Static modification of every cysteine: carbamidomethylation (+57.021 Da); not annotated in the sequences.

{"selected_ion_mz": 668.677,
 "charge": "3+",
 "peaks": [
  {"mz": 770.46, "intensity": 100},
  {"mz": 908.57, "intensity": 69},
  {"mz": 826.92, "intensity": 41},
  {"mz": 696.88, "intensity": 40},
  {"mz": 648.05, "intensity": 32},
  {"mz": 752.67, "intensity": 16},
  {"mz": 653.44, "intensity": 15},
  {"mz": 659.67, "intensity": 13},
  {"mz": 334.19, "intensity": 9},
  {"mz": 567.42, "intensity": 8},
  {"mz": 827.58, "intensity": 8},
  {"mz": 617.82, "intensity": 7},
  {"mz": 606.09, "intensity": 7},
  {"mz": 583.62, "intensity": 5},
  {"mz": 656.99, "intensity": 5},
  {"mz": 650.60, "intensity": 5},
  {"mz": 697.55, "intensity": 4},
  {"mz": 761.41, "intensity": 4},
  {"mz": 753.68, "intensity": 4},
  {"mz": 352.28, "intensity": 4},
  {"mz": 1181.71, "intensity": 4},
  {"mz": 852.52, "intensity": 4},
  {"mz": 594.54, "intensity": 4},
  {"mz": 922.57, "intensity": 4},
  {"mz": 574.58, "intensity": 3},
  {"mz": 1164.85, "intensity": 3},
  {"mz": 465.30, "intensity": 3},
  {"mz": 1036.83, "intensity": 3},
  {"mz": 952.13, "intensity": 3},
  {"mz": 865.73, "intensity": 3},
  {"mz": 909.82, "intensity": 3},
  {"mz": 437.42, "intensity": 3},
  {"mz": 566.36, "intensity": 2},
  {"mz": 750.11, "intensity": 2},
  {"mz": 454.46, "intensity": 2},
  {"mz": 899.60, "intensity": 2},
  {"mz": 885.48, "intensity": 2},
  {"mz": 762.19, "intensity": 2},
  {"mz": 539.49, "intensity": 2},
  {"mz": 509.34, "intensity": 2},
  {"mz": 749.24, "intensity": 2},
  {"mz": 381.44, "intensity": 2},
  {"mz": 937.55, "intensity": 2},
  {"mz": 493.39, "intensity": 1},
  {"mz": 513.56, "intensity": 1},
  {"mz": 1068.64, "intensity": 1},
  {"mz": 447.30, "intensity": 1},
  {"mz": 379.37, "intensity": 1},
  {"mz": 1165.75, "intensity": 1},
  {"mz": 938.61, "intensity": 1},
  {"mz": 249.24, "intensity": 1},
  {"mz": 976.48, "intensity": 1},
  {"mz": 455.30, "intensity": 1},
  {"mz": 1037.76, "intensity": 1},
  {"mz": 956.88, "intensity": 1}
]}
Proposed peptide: TSYLFSATDNIENNIK(+8.01)R(+10.01)
Chance of being right: 0.99
Modifications: a heavy SILAC label on K16 and a heavy SILAC label on R17
Explained intensity: 66%
From protein: Peptidase M16 family protein (NWMN_1188, A0A0H3K8A8)
Protein positions: 101-117
Taxon: Staphylococcus aureus
Precursor neutral mass: 2003.009 Da
Marked peaks: 334.19 b3-H2O; 352.28 b3; 465.30 b4; 567.42 y9(2+); 606.09 y15(3+); 617.82 y10(2+); 653.44 y11(2+); 696.88 y12(2+); 761.41 y13-H2O(2+); 770.46 b7 or y13(2+); 826.92 y14(2+); 899.60 y15-H2O(2+); 908.57 y15(2+); 952.13 y16(2+)

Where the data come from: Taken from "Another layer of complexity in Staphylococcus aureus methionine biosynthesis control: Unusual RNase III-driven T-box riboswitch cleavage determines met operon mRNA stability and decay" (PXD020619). Derived from Staphylococcus aureus subsp. aureus str. Newman. Experimental condition: strain: Newman; material: cells; medium: chemically defined medium without methionine; treatment: methionine addition after methionine deprivation; dose: 10 mM methionine. The peptides come from proteins digested with trypsin. Low-resolution MS/MS; allow 0.5 m/z on fragment masses.